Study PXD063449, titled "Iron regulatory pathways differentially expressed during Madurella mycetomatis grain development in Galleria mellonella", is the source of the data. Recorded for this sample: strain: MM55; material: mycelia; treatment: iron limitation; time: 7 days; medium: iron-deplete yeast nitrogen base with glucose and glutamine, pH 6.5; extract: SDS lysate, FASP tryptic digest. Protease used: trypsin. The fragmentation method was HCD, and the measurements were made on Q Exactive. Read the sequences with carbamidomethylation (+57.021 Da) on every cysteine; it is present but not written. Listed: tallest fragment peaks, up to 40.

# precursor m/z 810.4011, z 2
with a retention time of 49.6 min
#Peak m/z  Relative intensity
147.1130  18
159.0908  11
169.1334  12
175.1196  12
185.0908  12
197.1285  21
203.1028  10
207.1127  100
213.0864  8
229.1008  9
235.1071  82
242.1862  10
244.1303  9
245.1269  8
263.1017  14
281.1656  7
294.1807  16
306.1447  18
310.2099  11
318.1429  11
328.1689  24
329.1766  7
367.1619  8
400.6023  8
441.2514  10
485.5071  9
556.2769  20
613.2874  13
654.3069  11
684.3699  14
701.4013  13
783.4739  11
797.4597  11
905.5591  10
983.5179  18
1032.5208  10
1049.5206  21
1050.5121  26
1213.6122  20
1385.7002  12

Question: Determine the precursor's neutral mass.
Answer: With 1.00728 as the proton mass, (m/z − 1.00728) × 2 = 1618.788 Da.

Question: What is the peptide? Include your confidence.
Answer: AYATTEGELKDFFK (99%)

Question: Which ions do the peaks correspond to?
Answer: 147.11 y1; 185.09 int TT-H2O; 203.10 int TT; 207.11 a2; 235.11 b2; 242.19 int LK; 244.13 int KD; 263.10 int DF; 294.18 y2; 306.14 b3; 441.25 y3; 556.28 y4; 684.37 y5; 797.46 y6; 983.52 y8; 1213.61 y10; 1385.70 y12

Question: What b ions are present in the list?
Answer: b2 and b3.

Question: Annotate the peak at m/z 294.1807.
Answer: Ion: y2. m/z: 294.1807. Corresponds to the last 2 residues (FK), charge 1+.

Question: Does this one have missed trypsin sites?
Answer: The sequence shows 1: after K10.